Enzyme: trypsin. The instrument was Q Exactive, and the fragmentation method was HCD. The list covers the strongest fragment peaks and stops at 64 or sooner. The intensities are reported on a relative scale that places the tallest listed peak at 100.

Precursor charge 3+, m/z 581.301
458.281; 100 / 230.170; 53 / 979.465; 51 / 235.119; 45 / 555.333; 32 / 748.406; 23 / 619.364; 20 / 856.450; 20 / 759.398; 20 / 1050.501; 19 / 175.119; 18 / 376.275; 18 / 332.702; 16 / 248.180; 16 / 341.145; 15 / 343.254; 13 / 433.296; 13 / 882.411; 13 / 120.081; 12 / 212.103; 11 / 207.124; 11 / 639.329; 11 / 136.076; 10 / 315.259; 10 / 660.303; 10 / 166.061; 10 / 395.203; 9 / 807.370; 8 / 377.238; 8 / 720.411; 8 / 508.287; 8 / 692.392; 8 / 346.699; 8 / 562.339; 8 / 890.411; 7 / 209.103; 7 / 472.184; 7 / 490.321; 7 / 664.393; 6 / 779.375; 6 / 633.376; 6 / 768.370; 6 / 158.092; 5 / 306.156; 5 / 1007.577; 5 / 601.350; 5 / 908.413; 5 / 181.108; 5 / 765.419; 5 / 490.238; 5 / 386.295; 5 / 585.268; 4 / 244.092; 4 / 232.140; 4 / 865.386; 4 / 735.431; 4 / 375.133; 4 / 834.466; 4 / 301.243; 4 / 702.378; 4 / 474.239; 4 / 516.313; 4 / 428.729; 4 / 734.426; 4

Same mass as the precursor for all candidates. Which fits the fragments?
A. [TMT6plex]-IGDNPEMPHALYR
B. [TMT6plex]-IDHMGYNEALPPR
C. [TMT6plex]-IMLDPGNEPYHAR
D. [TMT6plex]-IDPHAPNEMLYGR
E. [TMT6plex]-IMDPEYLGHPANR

D.

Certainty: 99%
Annotated peaks:
- imm Y, 136.076
- y1-NH3, 158.092
- y1, 175.119
- internal HA-CO, 181.108
- internal PH-CO, 207.124
- internal HA, 209.103
- internal PN, 212.103
- whole tag, 230.170
- y2, 232.140
- internal PH, 235.119
- internal NE, 244.092
- internal PHA, 306.156
- a1, 315.259
- internal PNE, 341.145
- b1, 343.254
- b4 2+, 346.699
- internal NEM, 375.133
- y3, 395.203
- b2, 458.281
- internal PNEM, 472.184
- y8 2+, 490.238
- y4, 508.287
- b3, 555.333
- internal PNEML, 585.268
- y5, 639.329
- a4, 664.393
- b4, 692.392
- y6, 768.370
- y7-NH3, 865.386
- y7, 882.411
- y8, 979.465
- y9, 1050.501